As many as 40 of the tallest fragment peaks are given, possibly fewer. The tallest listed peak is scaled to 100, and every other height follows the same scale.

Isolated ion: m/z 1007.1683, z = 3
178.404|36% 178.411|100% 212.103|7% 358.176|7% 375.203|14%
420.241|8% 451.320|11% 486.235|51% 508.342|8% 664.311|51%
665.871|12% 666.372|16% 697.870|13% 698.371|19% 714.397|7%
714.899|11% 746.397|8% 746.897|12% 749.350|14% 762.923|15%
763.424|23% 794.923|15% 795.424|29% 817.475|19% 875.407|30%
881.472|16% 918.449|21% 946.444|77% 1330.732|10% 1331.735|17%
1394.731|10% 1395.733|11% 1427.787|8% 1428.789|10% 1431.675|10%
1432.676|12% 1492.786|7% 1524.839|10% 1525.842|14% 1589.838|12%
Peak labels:
- 451.320: y1
- 508.342: y2
- 881.472: y5
- 1394.731: y10
- 697.870: y10++
- 746.397: y11++
- 794.923: y12++
- 420.241: b1
- 664.311: b3
- 875.407: b5
- 946.444: b6
- 1431.675: b10
- 817.475: y5-CH4SO
- 1330.732: y10-CH4SO
- 665.871: y10-CH4SO++
- 1427.787: y11-CH4SO
- 714.397: y11-CH4SO++
- 1524.839: y12-CH4SO
- 762.923: y12-CH4SO++
- 918.449: a6
- 358.176: internal-PPY
- 486.235: internal-PPYQ
- 666.372: y10-CH4SO++ isotope
- 698.371: y10++ isotope
- 714.899: y11-CH4SO++ isotope
- 746.897: y11++ isotope
- 763.424: y12-CH4SO++ isotope
- 795.424: y12++ isotope
- 1395.733: y10 isotope
- 1428.789: y11-CH4SO isotope
- 1432.676: b10 isotope
- 1525.842: y12-CH4SO isotope
Leading candidate: (tmtpro)-DEDPNAPPYQPPPPFTAPM(ox)EGK(tmtpro)
Certainty: probable, 90%
Modifications: a TMTpro tag on the N-terminus, oxidation on M19 and a TMTpro tag on K22 | Chemical formula: C124[13C]14H205N27[15N]4O42S | Precursor mass error: -3.3 ppm | Matched intensity: 73% | Bond coverage: 10 of 21 | Order not fixed by the main ion series: E2-D3, P4-N5, P7-Q10, P13-A17, P18-E20

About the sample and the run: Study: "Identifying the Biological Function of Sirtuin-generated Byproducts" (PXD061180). Sample organism: Homo sapiens. Recorded for this sample: strain: HCT116; material: cell lysate; extract: soluble fraction after 48-58 °C heat gradient; multiplexed treatments: water control, O-acetyl-ADP-ribose, ADP-ribose, nicotinamide, NAD, AMP (1 mM each). Peptides were generated by digestion with trypsin. The peptide ions were fragmented by HCD; the mass spectrometer was Orbitrap Fusion Lumos.